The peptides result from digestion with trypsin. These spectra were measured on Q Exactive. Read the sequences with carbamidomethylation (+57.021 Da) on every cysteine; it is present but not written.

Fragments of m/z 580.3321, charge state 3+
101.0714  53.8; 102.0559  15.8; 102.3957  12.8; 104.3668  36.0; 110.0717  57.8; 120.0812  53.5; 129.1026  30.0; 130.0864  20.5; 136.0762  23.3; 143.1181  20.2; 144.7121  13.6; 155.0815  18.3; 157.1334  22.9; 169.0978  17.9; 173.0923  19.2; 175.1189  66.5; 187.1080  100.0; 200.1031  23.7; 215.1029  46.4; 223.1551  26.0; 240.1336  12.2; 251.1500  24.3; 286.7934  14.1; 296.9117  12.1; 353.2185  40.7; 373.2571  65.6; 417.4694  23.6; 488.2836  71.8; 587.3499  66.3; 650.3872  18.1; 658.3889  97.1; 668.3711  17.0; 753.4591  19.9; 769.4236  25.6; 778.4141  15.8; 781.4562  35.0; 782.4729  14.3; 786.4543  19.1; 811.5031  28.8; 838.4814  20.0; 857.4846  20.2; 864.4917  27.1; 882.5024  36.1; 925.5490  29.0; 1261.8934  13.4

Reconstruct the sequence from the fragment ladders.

Since the precursor at m/z 580.3321 has charge 3+, its neutral mass is 1737.974 Da.

Beginning at water plus a proton (19.018), read the y ions from the C-terminus:
y1 175.1189: +156.1011 = R
y3 373.2571: +198.1382 = a gap consistent with V + V
y4 488.2836: +115.0265 = D
y5 587.3499: +99.0663 = V
y6 658.3889: +71.0390 = A
y7 786.4543: +128.0654 = Q
y8 857.4846: +71.0303 = A
From the last y ion to the intact peptide (MH+): 881.50 = unidentified residues

b series from the N-terminal end, starting value H+ (1.007):
b2 215.1029: +214.0956 = a gap consistent with D + V
b? 668.3711: +453.2682 = unidentified residues
b? 781.4562: +113.0851 = L/I
b? 882.5024: +101.0462 = T

That gives (214.0956 Da)(453.2682 Da)LTAQAVD(198.1382 Da)R; these steps do not settle the rest. L is written for L/I.

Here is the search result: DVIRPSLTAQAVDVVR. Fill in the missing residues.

214.0956 Da is DV, whose residues add up to 214.095.
453.2682 Da is IRPS, whose residues add up to 453.270.
198.1382 Da is VV, whose residues add up to 198.137.
The whole peptide comes to 1737.974 Da, against 1737.974 measured.

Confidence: 99%
Labelled peaks: 187.1080 [a2]; 658.3889 [y6]; 488.2836 [y4]; 175.1189 [y1]; 587.3499 [y5]; 373.2571 [y3]; 101.0714 [imm. Q]; 215.1029 [b2]; 882.5024 [b8]; 781.4562 [b7]; 864.4917 [b8-H2O]; 769.4236 [y7-NH3]; 200.1031 [AQ internal]; 857.4846 [y8]; 753.4591 [a7]; 173.0923 [TA internal]; 786.4543 [y7]; 155.0815 [TA-H2O internal]; 668.3711 [b6]